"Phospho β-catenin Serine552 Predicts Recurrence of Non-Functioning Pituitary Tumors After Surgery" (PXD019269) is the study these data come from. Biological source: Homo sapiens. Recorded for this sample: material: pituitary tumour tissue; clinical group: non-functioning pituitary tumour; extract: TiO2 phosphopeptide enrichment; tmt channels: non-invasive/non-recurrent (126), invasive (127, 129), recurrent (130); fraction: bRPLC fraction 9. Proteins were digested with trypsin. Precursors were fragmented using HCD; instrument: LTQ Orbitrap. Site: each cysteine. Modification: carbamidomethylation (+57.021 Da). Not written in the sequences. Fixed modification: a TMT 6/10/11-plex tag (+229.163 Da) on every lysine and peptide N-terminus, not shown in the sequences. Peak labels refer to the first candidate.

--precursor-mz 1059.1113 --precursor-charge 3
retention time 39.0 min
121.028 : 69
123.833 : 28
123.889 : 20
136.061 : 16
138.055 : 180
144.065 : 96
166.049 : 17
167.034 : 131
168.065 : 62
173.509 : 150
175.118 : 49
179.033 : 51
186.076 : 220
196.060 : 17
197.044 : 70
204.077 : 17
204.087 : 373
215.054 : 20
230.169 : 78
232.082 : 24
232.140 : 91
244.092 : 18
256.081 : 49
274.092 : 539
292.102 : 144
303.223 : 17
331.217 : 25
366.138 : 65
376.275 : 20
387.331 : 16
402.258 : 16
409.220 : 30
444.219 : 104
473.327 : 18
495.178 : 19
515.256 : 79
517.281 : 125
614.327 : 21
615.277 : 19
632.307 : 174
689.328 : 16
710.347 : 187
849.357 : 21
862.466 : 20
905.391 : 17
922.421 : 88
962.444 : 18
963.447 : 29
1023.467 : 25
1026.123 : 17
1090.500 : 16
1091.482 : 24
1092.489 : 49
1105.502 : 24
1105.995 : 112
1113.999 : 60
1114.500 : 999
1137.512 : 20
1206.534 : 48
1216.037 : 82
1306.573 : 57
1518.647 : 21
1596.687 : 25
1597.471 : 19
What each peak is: oxonium HexNAc fragment = 138.055; oxonium HexNAc fragment = 144.065; oxonium HexNAc-2H2O = 168.065; y1 = 175.118; oxonium HexNAc-H2O = 186.076; oxonium HexNAc = 204.087; tag ion = 230.169; int EN = 244.092; oxonium NeuAc-H2O = 274.092; oxonium NeuAc = 292.102; a1 = 303.223; b1 = 331.217; oxonium HexHexNAc = 366.138; b2 = 402.258; y3 = 409.220; b3 = 517.281; b4 = 632.307; b5 = 689.328; y6 = 710.347; b6 = 849.357; y8-NH3 = 905.391; y8 = 922.421; b7 = 962.444; y9 = 1023.467; b8 = 1091.482; Y0^2 = 1114.500; y10 = 1137.512; Y1^2 = 1216.037; b10 = 1306.573; b12 = 1518.647; y14 = 1596.687
Proposed sequence: TADDGCLENTPDTAEFSR plus O-linked sugar of composition HexNAc1Hex1NeuAc2 (+947.323 Da), site not determined (fairly high, 90%)
Precursor neutral mass: 3174.312 Da